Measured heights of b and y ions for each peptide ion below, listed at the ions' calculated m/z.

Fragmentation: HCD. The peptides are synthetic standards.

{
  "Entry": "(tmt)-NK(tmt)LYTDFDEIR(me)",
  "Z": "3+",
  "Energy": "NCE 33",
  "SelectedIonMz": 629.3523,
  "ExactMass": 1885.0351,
  "mz": [189.135, 302.219, 344.213, 351.239, 407.781, 431.261, 489.313, 539.837, 546.288, 597.350, 670.884, 693.357, 728.398, 771.922, 792.919, 808.384, 849.461, 909.431, 1072.495, 1185.579],
  "relInt": [470, 999, 80, 200, 240, 400, 250, 90, 30, 769, 40, 220, 609, 50, 549, 50, 70, 70, 60, 30],
  "annotation": ["y1+", "y2+", "b1+", "b2++", "b3++", "y3+", "b4++", "b5++", "y4+", "b6++", "b7++", "y5+", "b8++", "y10++", "b9++", "y6+", "b10++", "y7+", "y8+", "y9+"]
}

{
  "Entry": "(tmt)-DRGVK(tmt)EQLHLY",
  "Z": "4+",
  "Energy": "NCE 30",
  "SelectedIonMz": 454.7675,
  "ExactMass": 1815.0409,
  "mz": [182.081, 251.153, 295.165, 381.901, 424.587, 462.282, 507.968, 545.663, 636.377, 692.919],
  "relInt": [60, 20, 70, 30, 80, 330, 999, 60, 30, 50],
  "annotation": ["y1+", "b2++", "y2+", "b6+++", "b7+++", "b8+++", "b9+++", "b10+++", "b7++", "b8++"]
}

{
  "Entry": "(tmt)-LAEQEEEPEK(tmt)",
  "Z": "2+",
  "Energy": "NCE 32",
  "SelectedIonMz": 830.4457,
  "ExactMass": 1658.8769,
  "mz": [343.254, 376.276, 414.291, 505.318, 543.334, 602.371, 671.393, 731.414, 800.435, 860.456, 929.478, 989.499, 1058.520, 1117.557, 1155.573, 1246.600, 1284.616, 1317.637],
  "relInt": [430, 390, 260, 30, 350, 999, 190, 220, 250, 200, 270, 150, 579, 150, 10, 120, 120, 240],
  "annotation": ["b1+", "y1+", "b2+", "y2+", "b3+", "y3+", "b4+", "y4+", "b5+", "y5+", "b6+", "y6+", "b7+", "y7+", "b8+", "y8+", "b9+", "y9+"]
}

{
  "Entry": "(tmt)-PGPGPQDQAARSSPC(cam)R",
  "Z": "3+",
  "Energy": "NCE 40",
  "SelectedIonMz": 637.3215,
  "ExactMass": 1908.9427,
  "mz": [175.119, 384.244, 417.206, 432.202, 452.725, 516.754, 519.234, 538.319, 574.267, 606.266, 686.823, 715.334, 739.881, 763.430, 763.860, 792.371, 833.405, 1006.516, 1032.500],
  "relInt": [719, 480, 30, 150, 40, 829, 130, 999, 40, 310, 110, 90, 100, 130, 310, 190, 80, 50, 110],
  "annotation": ["y1+", "b2+", "y7++", "y3+", "y8++", "y9++", "y4+", "b4+", "y10++", "y5+", "y12++", "y13++", "b13++", "b6+", "y14++", "y15++", "y7+", "b8+", "y9+"]
}

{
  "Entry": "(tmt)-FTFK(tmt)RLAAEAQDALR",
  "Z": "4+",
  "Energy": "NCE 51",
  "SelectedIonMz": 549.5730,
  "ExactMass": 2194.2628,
  "mz": [175.119, 288.203, 359.240, 377.239, 380.243, 417.937, 465.296, 474.267, 478.286, 491.810, 508.310, 531.989, 569.860, 574.675, 602.326, 607.336, 613.017, 625.355, 673.363, 697.440, 761.961, 802.405, 873.442, 944.480, 1057.564],
  "relInt": [999, 110, 669, 200, 30, 20, 30, 140, 230, 150, 140, 40, 30, 30, 70, 40, 50, 60, 160, 30, 40, 40, 70, 70, 50],
  "annotation": ["y1+", "y2+", "y3+", "b1+", "b5+++", "b6+++", "b8+++", "y4+", "b2+", "b4++", "b9+++", "b10+++", "b5++", "b11+++", "y5+", "y11++", "b12+++", "b3+", "y6+", "b8++", "b9++", "y7+", "y8+", "y9+", "y10+"]
}

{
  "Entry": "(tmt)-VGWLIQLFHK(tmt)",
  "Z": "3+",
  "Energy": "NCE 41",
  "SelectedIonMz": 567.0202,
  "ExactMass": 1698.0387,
  "mz": [257.171, 329.239, 330.705, 376.276, 386.260, 513.335, 572.339, 660.403, 685.423, 773.487, 798.508, 901.546, 926.566, 1014.630, 1039.650],
  "relInt": [420, 110, 80, 809, 230, 649, 849, 340, 999, 140, 390, 40, 250, 20, 50],
  "annotation": ["y2++", "b1+", "y3++", "y1+", "b2+", "y2+", "b3+", "y3+", "b4+", "y4+", "b5+", "y5+", "b6+", "y6+", "b7+"]
}

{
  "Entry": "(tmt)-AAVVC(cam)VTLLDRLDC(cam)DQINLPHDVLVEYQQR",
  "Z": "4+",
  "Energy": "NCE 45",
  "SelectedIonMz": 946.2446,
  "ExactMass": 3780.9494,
  "mz": [175.119, 301.207, 303.178, 372.244, 431.236, 471.313, 570.381, 594.299, 714.416, 723.342, 730.412, 822.410, 828.471, 829.480, 908.487, 930.528, 935.495, 966.000, 1030.029, 1034.563, 1043.612, 1086.571, 1143.593, 1149.590, 1271.723, 1286.649, 1383.702],
  "relInt": [569, 509, 110, 819, 90, 999, 819, 490, 100, 230, 539, 430, 330, 310, 120, 220, 390, 869, 350, 629, 100, 70, 170, 549, 70, 160, 300],
  "annotation": ["y1+", "b1+", "y2+", "b2+", "y3+", "b3+", "b4+", "y4+", "b11++", "y5+", "b5+", "y6+", "b13++", "b6+", "b14++", "b7+", "y7+", "b15++", "b16++", "y8+", "b8+", "b17++", "b18++", "y9+", "b10+", "y10+", "y11+"]
}